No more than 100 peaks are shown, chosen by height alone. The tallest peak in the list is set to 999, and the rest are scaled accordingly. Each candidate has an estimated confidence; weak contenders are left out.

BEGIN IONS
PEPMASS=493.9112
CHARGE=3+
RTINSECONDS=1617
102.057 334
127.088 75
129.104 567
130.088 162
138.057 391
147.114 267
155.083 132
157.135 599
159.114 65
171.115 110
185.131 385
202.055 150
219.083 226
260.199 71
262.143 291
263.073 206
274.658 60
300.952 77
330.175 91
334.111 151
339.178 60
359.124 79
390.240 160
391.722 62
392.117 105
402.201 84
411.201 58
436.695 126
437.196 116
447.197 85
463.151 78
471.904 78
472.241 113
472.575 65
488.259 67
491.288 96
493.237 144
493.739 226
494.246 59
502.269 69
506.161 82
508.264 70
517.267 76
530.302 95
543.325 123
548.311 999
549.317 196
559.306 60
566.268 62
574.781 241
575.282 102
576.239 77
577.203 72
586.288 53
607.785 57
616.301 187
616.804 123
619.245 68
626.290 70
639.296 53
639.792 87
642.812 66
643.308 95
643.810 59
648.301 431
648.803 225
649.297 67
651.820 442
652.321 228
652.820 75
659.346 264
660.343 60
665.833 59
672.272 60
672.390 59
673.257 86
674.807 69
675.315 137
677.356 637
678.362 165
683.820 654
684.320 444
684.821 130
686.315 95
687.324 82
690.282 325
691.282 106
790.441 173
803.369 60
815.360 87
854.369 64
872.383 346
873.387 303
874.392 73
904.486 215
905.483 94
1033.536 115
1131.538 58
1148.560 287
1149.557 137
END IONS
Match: IAM(ox)DENLEGTKDK
Conf.: 99%
Explained intensity: 74% | Backbone bonds with an ion: 12 of 12 | Protein: Pyruvate kinase (pyk, A0AB35G0F5) | Position in protein: 92-104 | Organism: Leuconostoc gelidum | Neutral mass: 1478.712 Da
Labelled peaks:
ion	m/z
imm E	102.057
y1-H2O	129.104
y1-NH3	130.088
y1	147.114
a2	157.135
b2	185.131
AM(ox) internal	219.083
y2	262.143
M(ox)D internal	263.073
y5(2+)	274.658
y6-H2O(2+)	330.175
AM(ox)D internal	334.111
y6(2+)	339.178
DEN internal	359.124
y3	390.240
M(ox)DE internal	392.117
GTKD internal	402.201
b4	447.197
AM(ox)DE internal	463.151
parent-CH4SO(3+)	472.575
y4	491.288
M(ox)DEN internal	506.161
y9-H2O(2+)	508.264
y9(2+)	517.267
y5-H2O	530.302
y5	548.311
y5 isotope	549.317
y10-NH3(2+)	566.268
y10(2+)	574.781
y10(2+) isotope	575.282
b5	576.239
y11-CH4SO(2+)	616.301
y11-CH4SO(2+) isotope	616.804
b6-CH4SO	626.290
y11-H2O(2+)	639.296
y11-NH3(2+)	639.792
y11(2+)	648.301
y11(2+) isotope	648.803
y12-CH4SO(2+)	651.820
y12-CH4SO(2+) isotope	652.321
y12-CH4SO(2+) 2nd isotope	652.820
y6-H2O	659.346
y6-H2O isotope	660.343
b6-H2O	672.272
b6-NH3	673.257
y12-H2O(2+)	674.807
y6	677.356
y6 isotope	678.362
y12(2+)	683.820
y12(2+) isotope	684.320
y12(2+) 2nd isotope	684.821
b6	690.282
b6 isotope	691.282
y7	790.441
b7	803.369
y8	904.486
y8 isotope	905.483
y9	1033.536
y10-NH3	1131.538
y10	1148.560
y10 isotope	1149.557

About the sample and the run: Proteolysis: trypsin. Setup: Q Exactive HF-X, HCD.